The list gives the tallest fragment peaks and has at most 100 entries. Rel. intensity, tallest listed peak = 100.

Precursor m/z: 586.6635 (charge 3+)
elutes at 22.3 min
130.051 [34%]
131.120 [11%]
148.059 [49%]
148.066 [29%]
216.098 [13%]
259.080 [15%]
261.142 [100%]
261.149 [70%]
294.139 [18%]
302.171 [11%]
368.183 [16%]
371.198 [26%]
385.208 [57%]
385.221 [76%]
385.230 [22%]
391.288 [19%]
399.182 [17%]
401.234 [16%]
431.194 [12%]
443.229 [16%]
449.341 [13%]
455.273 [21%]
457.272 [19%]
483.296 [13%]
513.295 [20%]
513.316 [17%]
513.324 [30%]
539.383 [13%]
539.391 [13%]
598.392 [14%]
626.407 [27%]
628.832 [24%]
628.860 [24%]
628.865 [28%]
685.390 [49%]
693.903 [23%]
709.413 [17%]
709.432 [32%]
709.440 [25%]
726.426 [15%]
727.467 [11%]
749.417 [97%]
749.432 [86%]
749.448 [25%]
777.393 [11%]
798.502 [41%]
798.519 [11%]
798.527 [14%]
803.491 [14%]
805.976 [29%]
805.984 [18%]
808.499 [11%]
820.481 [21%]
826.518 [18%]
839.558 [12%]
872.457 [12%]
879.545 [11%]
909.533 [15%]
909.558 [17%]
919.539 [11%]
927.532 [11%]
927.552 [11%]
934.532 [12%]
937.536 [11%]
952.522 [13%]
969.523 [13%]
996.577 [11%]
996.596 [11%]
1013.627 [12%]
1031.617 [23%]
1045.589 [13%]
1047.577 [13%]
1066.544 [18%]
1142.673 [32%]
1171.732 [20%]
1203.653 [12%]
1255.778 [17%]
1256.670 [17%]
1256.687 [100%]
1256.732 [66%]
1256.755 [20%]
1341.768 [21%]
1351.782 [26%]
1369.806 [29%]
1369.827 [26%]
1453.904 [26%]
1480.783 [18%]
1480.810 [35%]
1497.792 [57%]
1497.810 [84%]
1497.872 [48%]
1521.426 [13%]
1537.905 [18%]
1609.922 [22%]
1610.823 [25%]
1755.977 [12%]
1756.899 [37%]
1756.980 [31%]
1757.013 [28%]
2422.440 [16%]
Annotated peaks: 130.051 y1-H2O; 148.059 y1; 261.142 y2; 302.171 int(TVT); 371.198 y3-H2O; 385.221 b3; 443.229 int(SQNL); 455.273 b8-H2O++; 513.316 b4; 626.407 b5; 628.860 b11++; 685.390 b12++; 709.432 b6-H2O; 749.417 b13++; 798.519 a7; 805.976 b14++; 808.499 b7-H2O; 826.518 b7; 909.558 b8-H2O; 927.552 b8; 996.577 b9-H2O; 1142.673 b10; 1256.687 b11; 1351.782 b12-H2O; 1369.806 b12; 1480.810 b13-NH3; 1497.810 b13
Proposed peptide: RLDKLTVTSQNLQLE (very strong, 99%)
Chemical formula: C75H132N22O26 | Calculated mass: 1756.9683 Da | Mass error: +0.2 ppm | Matched intensity: 39% | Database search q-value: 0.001 | Stretches of unproven order: R1-D3, T6-V7, S9-Q10

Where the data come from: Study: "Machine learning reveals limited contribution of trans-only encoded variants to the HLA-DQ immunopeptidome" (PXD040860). Taxonomy: Homo sapiens. Sample conditions: run type: fraction series; strain: IHW09043; material: HLA-homozygous B lymphoblastoid cells; medium: RPMI with 15% fetal bovine serum and sodium pyruvate; extract: HLA-DQ-bound peptides (SPVL3 antibody affinity eluate); fraction: RP-HPLC fraction 20. No protease step here; the peptides were measured undigested. Mass spectrometer: TripleTOF 5600.